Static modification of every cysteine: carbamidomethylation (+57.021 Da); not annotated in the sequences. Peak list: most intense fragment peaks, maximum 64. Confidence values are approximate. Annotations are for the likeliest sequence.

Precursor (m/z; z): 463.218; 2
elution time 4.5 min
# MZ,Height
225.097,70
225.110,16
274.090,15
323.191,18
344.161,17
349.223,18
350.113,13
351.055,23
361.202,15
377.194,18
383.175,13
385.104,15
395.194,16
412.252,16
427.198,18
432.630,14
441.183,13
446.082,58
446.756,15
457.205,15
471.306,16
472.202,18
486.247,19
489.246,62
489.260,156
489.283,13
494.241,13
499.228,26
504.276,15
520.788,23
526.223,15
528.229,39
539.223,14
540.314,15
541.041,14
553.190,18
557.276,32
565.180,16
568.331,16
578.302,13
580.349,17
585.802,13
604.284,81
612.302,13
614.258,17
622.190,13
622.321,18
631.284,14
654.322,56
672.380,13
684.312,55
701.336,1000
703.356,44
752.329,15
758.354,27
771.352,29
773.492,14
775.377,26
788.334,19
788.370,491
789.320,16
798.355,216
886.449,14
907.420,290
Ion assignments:
361.202 y2
489.260 y3
604.284 y4
701.336 y5
788.370 y6
225.097 b2
684.312 y5-NH3
771.352 y6-NH3
Candidates, best first:
1) HSPDQWR	98%
Modified residues: none | Formula: C40H56N14O12 | Calculated mass: 924.4202 Da | Share of listed intensity explained: 55% | Backbone bonds with an ion: 5 of 6 | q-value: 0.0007 | Observed mass: 924.421 Da | Order taken from the database: W6-R7

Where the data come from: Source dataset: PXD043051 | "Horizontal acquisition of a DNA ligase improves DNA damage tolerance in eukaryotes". The sample was prepared from Adineta vaga. Sample details: material: whole animal soluble protein extract. Protein cleavage by trypsin. Instrument = timsTOF Pro.